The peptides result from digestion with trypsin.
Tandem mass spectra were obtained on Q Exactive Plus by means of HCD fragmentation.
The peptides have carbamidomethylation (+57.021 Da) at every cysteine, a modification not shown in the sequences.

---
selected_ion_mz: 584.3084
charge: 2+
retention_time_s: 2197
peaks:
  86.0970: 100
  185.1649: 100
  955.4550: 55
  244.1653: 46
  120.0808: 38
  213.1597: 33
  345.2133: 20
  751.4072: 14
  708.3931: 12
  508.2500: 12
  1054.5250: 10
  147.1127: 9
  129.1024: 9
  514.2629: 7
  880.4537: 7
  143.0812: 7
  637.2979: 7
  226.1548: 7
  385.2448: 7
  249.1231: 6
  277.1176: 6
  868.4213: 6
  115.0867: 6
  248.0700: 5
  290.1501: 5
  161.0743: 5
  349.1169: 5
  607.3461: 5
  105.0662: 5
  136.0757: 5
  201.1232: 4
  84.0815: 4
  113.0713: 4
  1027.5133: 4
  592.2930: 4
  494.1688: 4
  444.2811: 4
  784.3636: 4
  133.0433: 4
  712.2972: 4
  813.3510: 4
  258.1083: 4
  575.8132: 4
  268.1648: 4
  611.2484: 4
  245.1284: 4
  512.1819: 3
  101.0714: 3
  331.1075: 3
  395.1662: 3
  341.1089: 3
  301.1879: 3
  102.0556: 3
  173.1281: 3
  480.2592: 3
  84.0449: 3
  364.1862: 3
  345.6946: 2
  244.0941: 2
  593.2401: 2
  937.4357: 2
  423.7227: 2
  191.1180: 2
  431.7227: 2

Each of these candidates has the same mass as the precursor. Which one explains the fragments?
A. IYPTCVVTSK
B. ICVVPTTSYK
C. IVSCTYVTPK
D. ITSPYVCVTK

C, namely IVSCTYVTPK. Matching b and y ions: 2 for A, 2 for B, 10 for C and 2 for D.

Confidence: secure
What each peak is: 84.0815 is imm(K-NH3) | 86.0970 is imm(L/I) | 129.1024 is y1-H2O | 133.0433 is imm(C(cam)) | 136.0757 is imm(Y) | 147.1127 is y1 | 173.1281 is int(VT-CO) | 185.1649 is a2 | 201.1232 is int(VT) | 213.1597 is b2 | 226.1548 is y2-H2O | 244.1653 is y2 | 248.0700 is int(SC) | 331.1075 is int(SCT-H2O) | 345.2133 is y3 | 345.6946 is y6-H2O^2+ | 349.1169 is int(SCT) | 364.1862 is int(TYV) | 444.2811 is y4 | 512.1819 is int(SCTY) | 607.3461 is y5 | 708.3931 is y6 | 868.4213 is y7 | 937.4357 is y8-H2O | 955.4550 is y8 | 1054.5250 is y9